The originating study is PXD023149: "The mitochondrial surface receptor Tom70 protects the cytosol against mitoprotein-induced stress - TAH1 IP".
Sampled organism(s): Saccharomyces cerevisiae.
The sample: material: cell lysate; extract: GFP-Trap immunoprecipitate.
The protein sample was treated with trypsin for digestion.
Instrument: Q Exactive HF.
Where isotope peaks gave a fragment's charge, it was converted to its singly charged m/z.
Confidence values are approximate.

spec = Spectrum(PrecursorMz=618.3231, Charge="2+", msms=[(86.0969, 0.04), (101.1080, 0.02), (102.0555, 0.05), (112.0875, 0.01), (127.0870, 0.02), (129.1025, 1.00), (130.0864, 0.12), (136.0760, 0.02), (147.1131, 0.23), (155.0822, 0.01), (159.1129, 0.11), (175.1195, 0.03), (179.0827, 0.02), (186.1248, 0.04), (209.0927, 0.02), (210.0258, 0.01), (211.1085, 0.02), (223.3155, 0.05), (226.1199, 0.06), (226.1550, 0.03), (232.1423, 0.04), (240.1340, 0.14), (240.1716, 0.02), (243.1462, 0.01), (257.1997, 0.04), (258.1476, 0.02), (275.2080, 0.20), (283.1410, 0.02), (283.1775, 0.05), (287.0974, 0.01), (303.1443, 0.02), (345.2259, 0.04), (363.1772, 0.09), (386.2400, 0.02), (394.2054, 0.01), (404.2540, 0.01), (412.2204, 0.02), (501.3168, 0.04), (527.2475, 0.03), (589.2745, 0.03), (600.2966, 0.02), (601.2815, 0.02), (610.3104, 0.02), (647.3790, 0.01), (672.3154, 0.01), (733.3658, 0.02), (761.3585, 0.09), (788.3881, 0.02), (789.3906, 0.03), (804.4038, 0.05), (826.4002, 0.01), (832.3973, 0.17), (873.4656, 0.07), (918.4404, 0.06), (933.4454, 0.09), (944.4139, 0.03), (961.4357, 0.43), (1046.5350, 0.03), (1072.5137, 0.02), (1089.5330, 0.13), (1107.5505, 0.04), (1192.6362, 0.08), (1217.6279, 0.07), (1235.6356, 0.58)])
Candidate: [Carbamyl]-YRPETAAEKK
Confidence in the match: 0.80
Fragment ions: 101.11 -> immonium K, 102.06 -> immonium E, 112.09 -> immonium R-NH3, 129.10 -> y1-H2O, 130.09 -> y1-NH3, 136.08 -> immonium Y, 147.11 -> y1, 179.08 -> a1, 257.20 -> y2-H2O, 275.21 -> y2, 363.18 -> b2, 386.24 -> y3-H2O, 404.25 -> y3, 589.27 -> b4, 647.38 -> y6, 672.32 -> b5-H2O, 733.37 -> a6, 761.36 -> b6, 804.40 -> a7, 832.40 -> b7, 873.47 -> y8, 933.45 -> a8, 944.41 -> b8-NH3, 961.44 -> b8, 1072.51 -> b9-NH3, 1089.53 -> b9, 1235.64 -> parent